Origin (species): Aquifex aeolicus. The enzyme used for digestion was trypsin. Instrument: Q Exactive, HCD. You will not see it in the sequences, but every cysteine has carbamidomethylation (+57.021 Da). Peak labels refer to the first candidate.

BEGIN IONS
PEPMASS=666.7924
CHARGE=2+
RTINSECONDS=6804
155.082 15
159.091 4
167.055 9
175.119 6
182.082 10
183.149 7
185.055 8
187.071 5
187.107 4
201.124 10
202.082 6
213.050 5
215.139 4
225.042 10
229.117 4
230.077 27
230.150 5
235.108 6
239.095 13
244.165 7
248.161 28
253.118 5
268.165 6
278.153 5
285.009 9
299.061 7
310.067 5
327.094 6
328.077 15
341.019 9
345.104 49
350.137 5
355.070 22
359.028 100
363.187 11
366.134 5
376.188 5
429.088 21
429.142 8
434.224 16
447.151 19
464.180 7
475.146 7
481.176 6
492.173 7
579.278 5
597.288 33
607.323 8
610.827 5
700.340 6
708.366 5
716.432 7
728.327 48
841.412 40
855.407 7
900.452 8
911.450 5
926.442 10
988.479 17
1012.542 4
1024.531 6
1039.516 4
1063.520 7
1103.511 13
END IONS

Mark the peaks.
- 187.071: int AD
- 202.082: a2
- 213.050: b2-17
- 230.077: b2
- 230.150: y2-18
- 235.108: int YA
- 248.161: y2
- 327.094: b3-18
- 328.077: b3-17
- 345.104: b3
- 350.137: int YAD
- 363.187: y3
- 376.188: int DFL
- 434.224: y4
- 464.180: a4
- 475.146: b4-17
- 481.176: int MYAD
- 492.173: b4
- 579.278: y5-18
- 597.288: y5
- 728.327: y6
- 841.412: y7
- 988.479: y8
- 1103.511: y9

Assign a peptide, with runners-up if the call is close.
DNDFLMYADTK
Posterior probability: 0.99

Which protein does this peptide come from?
SCP2 domain-containing protein (aq_026, O66445), residues 95 to 105.

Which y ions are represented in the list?
y2, y3, y4, y5, y6, y7, y8 and y9.

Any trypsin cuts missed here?
No.